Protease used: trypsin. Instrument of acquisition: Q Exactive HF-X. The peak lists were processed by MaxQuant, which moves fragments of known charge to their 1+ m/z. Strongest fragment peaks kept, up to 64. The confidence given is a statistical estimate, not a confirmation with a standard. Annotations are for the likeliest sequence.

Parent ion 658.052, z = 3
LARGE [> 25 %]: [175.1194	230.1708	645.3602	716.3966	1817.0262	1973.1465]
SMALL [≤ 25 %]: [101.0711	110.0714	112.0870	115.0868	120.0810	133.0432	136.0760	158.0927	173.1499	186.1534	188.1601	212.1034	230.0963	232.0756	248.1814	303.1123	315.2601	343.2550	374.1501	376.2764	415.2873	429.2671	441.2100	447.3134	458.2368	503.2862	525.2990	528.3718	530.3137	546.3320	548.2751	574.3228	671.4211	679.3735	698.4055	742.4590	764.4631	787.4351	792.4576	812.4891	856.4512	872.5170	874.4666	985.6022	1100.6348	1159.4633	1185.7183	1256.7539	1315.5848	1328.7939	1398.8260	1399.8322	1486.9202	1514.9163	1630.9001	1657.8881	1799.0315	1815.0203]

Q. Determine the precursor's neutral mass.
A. 1971.134 Da, which is the difference m/z − 1.00728 multiplied by 3.

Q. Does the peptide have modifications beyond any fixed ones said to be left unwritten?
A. Yes, record a TMT 6/10/11-plex tag on the N-terminus, carbamidomethylation on C2 and a TMT 6/10/11-plex tag on K11.

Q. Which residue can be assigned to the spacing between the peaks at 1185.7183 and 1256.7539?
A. The observed gap, 71.0356, agrees with the residue mass of alanine (A), 71.0371.

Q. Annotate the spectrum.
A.
m/z 112.0870: imm. R-NH3
m/z 133.0432: imm. C(cam)
m/z 158.0927: y1-NH3
m/z 175.1194: y1
m/z 230.1708: tag ion
m/z 303.1123: int(C[+57.0215]AA)
m/z 315.2601: a1
m/z 343.2550: b1
m/z 374.1501: int(C[+57.0215]AAA)
m/z 441.2100: y4-NH3
m/z 458.2368: y4
m/z 503.2862: b2
m/z 528.3718: int(LGK[+229.1629])
m/z 546.3320: a3
m/z 574.3228: b3
m/z 645.3602: b4
m/z 716.3966: b5
m/z 787.4351: b6
m/z 856.4512: b7-H2O
m/z 872.5170: y6
m/z 874.4666: b7
m/z 985.6022: y7
m/z 1100.6348: b9
m/z 1185.7183: y9
m/z 1256.7539: y10
m/z 1398.8260: y12
m/z 1399.8322: y12 13C
m/z 1486.9202: a11
m/z 1514.9163: b11

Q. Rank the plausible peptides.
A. [+229.1629]-LC[+57.0215]AAAASILGK[+229.1629]PADR - 0.99

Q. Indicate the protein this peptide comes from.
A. D-dopachrome decarboxylase (DDT, P30046), residues 23 to 37 (not unique: other genes encoding it, 1).

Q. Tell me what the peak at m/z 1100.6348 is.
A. m/z 1100.6348 = b9; the first 9 residues (LCAAAASIL), charge 1+.